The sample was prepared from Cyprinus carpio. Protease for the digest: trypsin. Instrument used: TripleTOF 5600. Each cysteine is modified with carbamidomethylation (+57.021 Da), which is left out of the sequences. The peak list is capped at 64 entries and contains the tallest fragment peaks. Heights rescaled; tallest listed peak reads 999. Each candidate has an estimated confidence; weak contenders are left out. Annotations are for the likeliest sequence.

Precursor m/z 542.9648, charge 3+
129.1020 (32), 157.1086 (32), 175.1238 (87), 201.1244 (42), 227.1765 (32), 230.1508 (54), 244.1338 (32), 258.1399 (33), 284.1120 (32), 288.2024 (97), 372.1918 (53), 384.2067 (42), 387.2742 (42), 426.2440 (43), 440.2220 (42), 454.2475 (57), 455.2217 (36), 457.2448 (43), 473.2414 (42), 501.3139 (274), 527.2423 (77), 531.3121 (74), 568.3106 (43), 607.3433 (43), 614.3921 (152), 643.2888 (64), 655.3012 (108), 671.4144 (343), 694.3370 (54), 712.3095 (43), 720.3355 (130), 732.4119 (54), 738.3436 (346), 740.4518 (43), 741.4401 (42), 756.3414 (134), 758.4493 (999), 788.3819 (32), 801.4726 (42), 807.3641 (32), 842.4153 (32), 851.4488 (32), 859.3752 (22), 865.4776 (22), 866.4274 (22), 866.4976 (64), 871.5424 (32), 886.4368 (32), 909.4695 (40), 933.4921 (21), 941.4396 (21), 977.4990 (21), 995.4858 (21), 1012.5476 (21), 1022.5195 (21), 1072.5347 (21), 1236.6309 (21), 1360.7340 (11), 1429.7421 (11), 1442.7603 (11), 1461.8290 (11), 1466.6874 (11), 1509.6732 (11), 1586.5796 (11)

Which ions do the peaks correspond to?
y2 288.2024, y3 387.2742, y4 501.3139, y5 614.3921, y6 671.4144, y7 758.4493, y8 871.5424, b5 527.2423, b7 655.3012, b8 756.3414, y1-H2O 157.1086, y7-H2O 740.4518, b8-H2O 738.3436, b11-H2O 995.4858, int. IS 201.1244, int. TK 230.1508

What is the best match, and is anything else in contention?
1. [Gln->pyro-Glu]-QATKDAGTISGLNVLR (prob. 99%)

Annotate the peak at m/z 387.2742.
At m/z 387.2742: y3, corresponding to the last 3 residues (VLR), charge 1+.

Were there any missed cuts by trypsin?
1, located after K4.